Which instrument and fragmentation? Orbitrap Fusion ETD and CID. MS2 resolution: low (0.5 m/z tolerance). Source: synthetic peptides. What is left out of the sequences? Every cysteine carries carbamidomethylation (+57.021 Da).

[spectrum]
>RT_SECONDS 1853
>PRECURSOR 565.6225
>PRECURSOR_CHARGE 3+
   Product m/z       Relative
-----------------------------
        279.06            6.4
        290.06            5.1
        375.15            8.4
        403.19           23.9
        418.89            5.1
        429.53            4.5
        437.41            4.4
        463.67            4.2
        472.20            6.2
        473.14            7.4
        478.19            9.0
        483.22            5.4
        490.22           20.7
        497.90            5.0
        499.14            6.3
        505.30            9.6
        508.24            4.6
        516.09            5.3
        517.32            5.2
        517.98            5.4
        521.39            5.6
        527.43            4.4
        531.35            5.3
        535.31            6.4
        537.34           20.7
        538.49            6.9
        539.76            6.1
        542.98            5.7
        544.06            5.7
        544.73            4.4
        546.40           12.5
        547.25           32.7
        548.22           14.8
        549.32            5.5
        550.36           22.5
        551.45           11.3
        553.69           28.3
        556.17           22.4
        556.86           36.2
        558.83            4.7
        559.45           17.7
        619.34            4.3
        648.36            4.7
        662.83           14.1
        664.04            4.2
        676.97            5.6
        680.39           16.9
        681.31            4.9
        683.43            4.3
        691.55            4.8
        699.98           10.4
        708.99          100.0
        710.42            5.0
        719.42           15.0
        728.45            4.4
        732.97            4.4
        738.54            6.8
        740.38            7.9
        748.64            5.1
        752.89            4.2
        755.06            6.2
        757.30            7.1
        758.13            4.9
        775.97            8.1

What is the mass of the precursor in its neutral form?
The calculation (m/z − 1.00728) × 3 returns 1693.846 Da.

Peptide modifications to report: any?
None.

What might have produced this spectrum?
- GSLISHQLVHTGEGPY: 99%

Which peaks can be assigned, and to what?
y2 +PY 279.06, y12^2 662.83, y13^2 +I 719.42, y14^2 +L 775.97, b13^2 680.39, b14^2 +G 708.99, b14-H2O^2 699.98